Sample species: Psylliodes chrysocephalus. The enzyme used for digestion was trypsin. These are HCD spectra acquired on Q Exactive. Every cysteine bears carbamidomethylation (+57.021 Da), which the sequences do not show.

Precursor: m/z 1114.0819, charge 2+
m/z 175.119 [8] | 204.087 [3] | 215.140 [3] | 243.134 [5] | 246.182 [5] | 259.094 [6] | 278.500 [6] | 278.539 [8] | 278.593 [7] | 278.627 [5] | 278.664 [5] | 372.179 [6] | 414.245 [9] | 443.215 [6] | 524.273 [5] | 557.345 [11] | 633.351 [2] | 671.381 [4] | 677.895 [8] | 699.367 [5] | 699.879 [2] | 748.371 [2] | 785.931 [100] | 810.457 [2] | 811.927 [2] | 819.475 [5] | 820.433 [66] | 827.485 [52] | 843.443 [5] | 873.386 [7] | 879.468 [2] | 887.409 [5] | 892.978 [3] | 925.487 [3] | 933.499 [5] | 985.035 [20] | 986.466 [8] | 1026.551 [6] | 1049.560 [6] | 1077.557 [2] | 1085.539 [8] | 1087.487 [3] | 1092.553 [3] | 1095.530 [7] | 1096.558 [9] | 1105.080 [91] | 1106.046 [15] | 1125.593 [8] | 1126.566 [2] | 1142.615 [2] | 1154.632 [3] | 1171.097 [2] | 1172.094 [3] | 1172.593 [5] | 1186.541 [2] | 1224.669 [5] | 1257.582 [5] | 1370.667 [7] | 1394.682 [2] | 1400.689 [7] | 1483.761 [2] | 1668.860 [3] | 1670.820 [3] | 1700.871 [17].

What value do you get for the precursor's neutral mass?
Mass (neutral) 2226.149 Da, computed as (m/z − 1.00728) × 2.

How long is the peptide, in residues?
The peptide is 20 residues long.

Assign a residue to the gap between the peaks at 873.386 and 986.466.
It works out to 113.080, which fits leucine or isoleucine (L/I) (residue mass 113.084).

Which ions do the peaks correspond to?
[(175.119, "y1"), (557.345, "y5"), (827.485, "y7"), (1142.615, "y10"), (677.895, "y12^2"), (785.931, "y14^2"), (843.443, "y15^2"), (892.978, "y16^2"), (985.035, "y18^2"), (1049.560, "y19^2"), (259.094, "b2"), (372.179, "b3"), (443.215, "b4"), (873.386, "b8"), (986.466, "b9"), (1085.539, "b10"), (1400.689, "b13"), (1670.820, "b15"), (810.457, "y7-NH3"), (925.487, "y8-NH3"), (1125.593, "y10-NH3"), (1224.669, "y11-NH3"), (1668.860, "y15-NH3"), (524.273, "b5-H2O"), (1105.080, "p-H2O^2"), (215.140, "EL-CO internal"), (243.134, "EL internal")]

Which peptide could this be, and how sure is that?
EELAVDSEIVSLDNRPVVSR
Assignment confidence: near certain, 99%

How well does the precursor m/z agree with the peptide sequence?
A theoretical m/z of 1114.0819 puts the error at 0.0 ppm.

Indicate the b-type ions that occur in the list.
b2, b3, b4, b8, b9, b10, b13 and b15.

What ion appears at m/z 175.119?
It is y1 at m/z 175.119: the last residue (R), charge 1+.

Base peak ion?
At m/z 785.931 the ion is y14^2, which denotes the last 14 residues (SEIVSLDNRPVVSR), charge 2+.